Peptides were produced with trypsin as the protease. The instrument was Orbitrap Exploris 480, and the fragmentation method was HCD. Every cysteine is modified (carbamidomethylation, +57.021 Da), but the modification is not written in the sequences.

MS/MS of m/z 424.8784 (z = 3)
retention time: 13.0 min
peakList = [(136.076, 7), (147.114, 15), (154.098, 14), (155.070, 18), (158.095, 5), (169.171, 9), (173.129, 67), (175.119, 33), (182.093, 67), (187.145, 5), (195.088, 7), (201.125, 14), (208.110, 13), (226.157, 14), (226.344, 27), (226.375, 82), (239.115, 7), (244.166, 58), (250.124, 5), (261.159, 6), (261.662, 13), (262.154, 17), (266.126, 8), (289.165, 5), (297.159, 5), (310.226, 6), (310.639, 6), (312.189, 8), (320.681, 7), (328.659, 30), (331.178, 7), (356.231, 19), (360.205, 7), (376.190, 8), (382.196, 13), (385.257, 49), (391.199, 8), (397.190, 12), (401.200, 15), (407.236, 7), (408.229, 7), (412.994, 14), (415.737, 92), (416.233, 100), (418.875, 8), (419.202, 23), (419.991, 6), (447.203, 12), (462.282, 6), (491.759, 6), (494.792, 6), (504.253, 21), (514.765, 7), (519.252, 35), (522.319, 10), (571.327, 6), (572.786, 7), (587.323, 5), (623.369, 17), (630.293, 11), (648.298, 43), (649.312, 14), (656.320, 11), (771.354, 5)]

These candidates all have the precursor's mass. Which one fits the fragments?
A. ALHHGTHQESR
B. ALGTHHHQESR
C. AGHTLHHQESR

AGHTLHHQESR, choice C. Count of matched b and y ions: 6 for A, 7 for B and 10 for C.

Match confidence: confident
Ion assignments: y1-NH3 158.095, y1 175.119, y2 262.154, b3 266.126, y5++ 328.659, y9+++ 382.196, y3 391.199, y6++ 397.190, y10+++ 401.200, prec-H2O+++ 418.875, prec-NH3+++ 419.202, y8++ 504.253, y4 519.252, y9++ 572.786, y5 656.320